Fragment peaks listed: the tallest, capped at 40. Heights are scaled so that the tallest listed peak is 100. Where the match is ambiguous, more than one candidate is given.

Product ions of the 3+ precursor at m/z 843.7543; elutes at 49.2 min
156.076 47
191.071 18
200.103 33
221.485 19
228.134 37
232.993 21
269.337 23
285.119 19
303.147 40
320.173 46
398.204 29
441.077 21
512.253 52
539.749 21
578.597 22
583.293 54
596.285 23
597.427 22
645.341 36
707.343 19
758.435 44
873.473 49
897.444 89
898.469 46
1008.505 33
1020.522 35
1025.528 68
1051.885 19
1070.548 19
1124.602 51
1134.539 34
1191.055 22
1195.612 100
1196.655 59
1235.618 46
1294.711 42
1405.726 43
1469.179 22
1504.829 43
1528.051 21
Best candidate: YRPDLIDM(+15.99)NTVAVQSNLANLEH
ID confidence: 90%
Formula: C108H173N31O37S
Error: +3.2 ppm
Matched intensity: 37%
From protein: Dystonin (DST, Q03001)
Residues: 193-214
Protein's organism: Homo sapiens
Stretches of unproven order: Y1-R2, P3-L5, I6-N9, T10-V11, A12-Q14, S15-L17
Fragment ions: {"156.076": "y1", "285.119": "y2", "303.147": "b2-NH3", "320.173": "b2", "398.204": "y3", "512.253": "y4", "583.293": "y5", "645.341": "b5", "897.444": "y8", "1134.539": "b9", "1195.612": "y11"}

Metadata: Taxon: Homo sapiens. Peptides were fragmented with HCD.